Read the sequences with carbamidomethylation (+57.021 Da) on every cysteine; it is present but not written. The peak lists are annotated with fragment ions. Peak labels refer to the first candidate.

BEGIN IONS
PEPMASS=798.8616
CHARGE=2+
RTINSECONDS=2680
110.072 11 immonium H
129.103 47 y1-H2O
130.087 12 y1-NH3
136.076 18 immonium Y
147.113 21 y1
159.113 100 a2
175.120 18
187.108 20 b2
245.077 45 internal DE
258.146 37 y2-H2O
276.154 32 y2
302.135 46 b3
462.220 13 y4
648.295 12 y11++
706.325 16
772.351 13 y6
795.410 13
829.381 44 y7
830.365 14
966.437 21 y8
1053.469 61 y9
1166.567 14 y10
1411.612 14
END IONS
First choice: SVDELSHGYFGEEK 0.99
Modified residues: none
Molecular formula: C70H101N17O26
Calculated mass: 1595.7104 Da
Intensity explained: 88%
Organism: Paracoccus denitrificans
Neutral mass: 1595.709 Da
Residues whose order the peaks leave open: S1-V2, Y9-F10, G11-E12

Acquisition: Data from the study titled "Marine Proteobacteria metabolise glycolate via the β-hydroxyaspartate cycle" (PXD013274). The material is from Paracoccus denitrificans PD1222. enzyme=trypsin. For these measurements the instrument was Q Exactive.